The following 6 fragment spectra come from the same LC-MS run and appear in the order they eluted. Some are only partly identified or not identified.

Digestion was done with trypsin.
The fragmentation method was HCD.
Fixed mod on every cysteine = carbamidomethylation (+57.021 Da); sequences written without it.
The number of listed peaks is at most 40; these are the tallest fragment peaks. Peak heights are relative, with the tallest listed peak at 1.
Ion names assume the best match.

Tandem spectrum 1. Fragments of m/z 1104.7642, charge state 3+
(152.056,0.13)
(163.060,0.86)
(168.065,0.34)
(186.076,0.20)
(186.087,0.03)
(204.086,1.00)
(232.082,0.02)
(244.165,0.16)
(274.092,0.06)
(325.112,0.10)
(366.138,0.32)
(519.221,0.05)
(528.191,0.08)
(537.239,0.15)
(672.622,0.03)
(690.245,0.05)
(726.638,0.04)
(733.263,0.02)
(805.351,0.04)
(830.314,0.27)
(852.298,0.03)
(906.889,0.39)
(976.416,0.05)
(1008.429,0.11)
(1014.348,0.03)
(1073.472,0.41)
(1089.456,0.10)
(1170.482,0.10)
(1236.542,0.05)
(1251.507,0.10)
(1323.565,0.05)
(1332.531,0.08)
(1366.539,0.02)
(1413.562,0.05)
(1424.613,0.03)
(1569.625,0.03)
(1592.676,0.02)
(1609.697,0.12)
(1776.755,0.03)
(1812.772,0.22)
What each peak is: 204.086 [HexNAc], 1073.472 [y9], 906.889 [Y1++], 168.065 [HexNAc-2H2O], 366.138 [HexHexNAc], 1812.772 [Y1], 186.076 [HexNAc-H2O], 244.165 [y2], 1609.697 [Y0], 1008.429 [Y2++], 1089.456 [Y3++], 1251.507 [b11], 1170.482 [Y4++], 528.191 [Hex2HexNAc], 1236.542 [y10], 976.416 [y8], 519.221 [b5-H2O], 1323.565 [y11], 805.351 [Y0++], 726.638 [Y3+++], 186.087 [b2], 1424.613 [y12], 672.622 [Y2+++], 733.263 [internal PMCTQD], 1366.539 [b12]
Proposed sequence: NATSYPPMCTQDPK, glycosylated (about 1703 Da of glycan, composition uncertain) (high)

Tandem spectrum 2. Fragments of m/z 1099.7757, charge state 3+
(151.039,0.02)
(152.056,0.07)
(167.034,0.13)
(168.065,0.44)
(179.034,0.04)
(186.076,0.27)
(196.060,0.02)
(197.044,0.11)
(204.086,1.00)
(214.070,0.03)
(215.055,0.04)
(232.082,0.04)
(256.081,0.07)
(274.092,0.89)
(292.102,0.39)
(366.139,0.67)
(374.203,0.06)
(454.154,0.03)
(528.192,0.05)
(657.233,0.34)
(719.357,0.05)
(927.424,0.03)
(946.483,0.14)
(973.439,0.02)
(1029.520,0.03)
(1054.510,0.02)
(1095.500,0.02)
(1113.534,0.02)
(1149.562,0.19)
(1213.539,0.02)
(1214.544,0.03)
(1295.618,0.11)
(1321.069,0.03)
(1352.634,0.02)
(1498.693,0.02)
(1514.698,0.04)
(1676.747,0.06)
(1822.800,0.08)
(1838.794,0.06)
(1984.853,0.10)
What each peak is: -
Proposed sequence: not identified

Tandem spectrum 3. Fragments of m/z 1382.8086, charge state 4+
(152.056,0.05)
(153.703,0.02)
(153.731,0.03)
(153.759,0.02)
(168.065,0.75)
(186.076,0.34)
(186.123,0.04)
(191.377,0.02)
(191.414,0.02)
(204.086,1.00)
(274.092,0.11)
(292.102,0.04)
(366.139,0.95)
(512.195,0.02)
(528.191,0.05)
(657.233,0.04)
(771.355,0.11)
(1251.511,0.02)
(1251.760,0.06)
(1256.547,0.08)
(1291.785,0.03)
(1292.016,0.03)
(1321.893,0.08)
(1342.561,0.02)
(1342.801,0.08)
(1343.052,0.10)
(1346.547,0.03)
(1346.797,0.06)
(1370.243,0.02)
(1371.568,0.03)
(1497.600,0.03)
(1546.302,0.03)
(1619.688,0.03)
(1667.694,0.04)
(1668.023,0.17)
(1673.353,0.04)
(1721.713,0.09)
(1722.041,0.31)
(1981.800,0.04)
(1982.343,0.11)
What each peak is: -
Proposed sequence: not identified

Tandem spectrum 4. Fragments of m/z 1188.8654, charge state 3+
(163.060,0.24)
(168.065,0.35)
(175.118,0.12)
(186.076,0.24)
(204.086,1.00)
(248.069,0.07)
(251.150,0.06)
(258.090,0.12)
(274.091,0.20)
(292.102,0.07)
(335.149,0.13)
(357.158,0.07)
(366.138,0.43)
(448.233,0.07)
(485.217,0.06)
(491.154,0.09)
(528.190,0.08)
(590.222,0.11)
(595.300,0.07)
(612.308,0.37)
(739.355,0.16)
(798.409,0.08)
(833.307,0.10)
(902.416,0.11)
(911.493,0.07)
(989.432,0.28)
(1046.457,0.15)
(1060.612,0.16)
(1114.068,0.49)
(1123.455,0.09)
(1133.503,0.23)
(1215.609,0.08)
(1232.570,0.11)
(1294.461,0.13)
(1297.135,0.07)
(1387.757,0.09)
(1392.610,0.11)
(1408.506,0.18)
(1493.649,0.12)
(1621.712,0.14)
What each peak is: 204.086 [HexNAc], 1114.068 [Y1++], 366.138 [HexHexNAc], 168.065 [HexNAc-2H2O], 186.076 [HexNAc-H2O], 1060.612 [y10], 175.118 [y1], 1387.757 [y13], 1215.609 [Y2++], 528.190 [Hex2HexNAc], 251.150 [b2]
Proposed sequence: HLNASNPTEPATIIFTAAR carrying about 1541 Da of N-glycan of unsettled composition (high)

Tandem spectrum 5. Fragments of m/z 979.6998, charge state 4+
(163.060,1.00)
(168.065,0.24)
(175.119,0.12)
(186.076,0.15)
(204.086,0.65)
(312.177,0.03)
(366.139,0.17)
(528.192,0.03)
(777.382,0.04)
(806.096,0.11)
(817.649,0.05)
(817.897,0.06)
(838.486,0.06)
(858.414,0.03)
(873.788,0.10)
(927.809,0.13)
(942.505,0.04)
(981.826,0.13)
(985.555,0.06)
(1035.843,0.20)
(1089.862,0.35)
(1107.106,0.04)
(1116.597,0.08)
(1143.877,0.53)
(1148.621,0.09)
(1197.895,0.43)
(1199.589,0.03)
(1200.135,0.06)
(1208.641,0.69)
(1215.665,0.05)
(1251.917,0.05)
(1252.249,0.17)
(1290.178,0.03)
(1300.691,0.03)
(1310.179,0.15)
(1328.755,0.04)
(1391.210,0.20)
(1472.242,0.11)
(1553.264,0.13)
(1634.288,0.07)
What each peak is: 1208.641 [Y1++], 204.086 [HexNAc], 168.065 [HexNAc-2H2O], 1391.210 [Y3++], 1035.843 [Y5+++], 366.139 [HexHexNAc], 186.076 [HexNAc-H2O], 1310.179 [Y2++], 981.826 [Y4+++], 1553.264 [Y5++], 927.809 [Y3+++], 175.119 [y1], 1472.242 [Y4++], 806.096 [Y1+++], 873.788 [Y2+++], 1116.597 [y9], 838.486 [y7], 985.555 [y8], 1215.665 [y10], 1107.106 [Y0++], 1328.755 [y11], 942.505 [b17-H2O++], 312.177 [y2], 528.192 [Hex2HexNAc]
Proposed sequence: APPRNYSVIVMFTALQLHR carrying about 1703 Da of N-glycan of unsettled composition (high)

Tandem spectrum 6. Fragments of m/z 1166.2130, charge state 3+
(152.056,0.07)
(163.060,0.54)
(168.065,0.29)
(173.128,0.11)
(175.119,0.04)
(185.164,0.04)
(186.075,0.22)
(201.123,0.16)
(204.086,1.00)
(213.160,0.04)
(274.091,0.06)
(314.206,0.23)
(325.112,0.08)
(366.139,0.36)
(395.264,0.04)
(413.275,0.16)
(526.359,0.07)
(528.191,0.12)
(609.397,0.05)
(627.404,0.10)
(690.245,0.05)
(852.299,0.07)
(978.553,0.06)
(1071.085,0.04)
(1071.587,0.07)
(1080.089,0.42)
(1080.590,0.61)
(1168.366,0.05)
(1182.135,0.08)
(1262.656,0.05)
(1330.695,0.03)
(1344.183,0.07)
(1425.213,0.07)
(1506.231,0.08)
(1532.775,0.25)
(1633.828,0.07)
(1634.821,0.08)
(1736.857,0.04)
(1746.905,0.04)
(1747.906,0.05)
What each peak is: 204.086 [HexNAc], 1080.590 [Y1++ isotope], 1080.089 [Y1++], 366.139 [HexHexNAc], 168.065 [HexNAc-2H2O], 314.206 [b3], 186.075 [HexNAc-H2O], 201.123 [b2], 413.275 [b4], 528.191 [Hex2HexNAc], 173.128 [a2], 627.404 [b6], 526.359 [b5], 978.553 [Y0++], 609.397 [b6-H2O], 1262.656 [Y3++], 185.164 [internal LV-CO], 175.119 [y1], 395.264 [b4-H2O], 213.160 [internal LV]
Proposed sequence: SLLVLTPAGLTQMLN(+1540.53)QTR (high)
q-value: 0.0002
Stretches of unproven order: S1-L2, P7-T17